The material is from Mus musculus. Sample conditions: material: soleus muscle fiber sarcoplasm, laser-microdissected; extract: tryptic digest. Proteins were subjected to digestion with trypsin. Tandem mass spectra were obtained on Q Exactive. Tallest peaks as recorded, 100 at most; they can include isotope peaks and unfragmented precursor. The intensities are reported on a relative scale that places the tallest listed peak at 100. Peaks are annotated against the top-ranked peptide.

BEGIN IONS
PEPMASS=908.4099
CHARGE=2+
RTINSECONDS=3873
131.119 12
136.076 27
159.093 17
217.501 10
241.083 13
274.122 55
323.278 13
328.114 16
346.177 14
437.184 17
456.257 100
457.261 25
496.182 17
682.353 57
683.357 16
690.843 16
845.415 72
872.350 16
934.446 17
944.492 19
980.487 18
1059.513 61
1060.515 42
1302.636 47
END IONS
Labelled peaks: 136.076 (immonium Y), 159.093 (immonium W), 241.083 (b2), 328.114 (b3), 456.257 (y4), 457.261 (y4 13C), 496.182 (b4-H2O), 682.353 (y6), 683.357 (y6 13C), 845.415 (y7), 872.350 (b7), 944.492 (y8), 1059.513 (y9), 1060.515 (y9 13C), 1302.636 (y11)
Matches: {"(fo)-PDSWDKDVYPEPPSR": 0.90}
Mods: formylation on the N-terminus
Elemental formula: C81H114N20O28
Calculated monoisotopic mass: 1814.8111 Da
Error: -3.2 ppm
Matched intensity: 76%
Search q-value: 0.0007
Species: Mus musculus
Precursor neutral mass: 1814.805 Da
Stretches of unproven order: P1-D2, D5-K6, P10-E11, P12-R15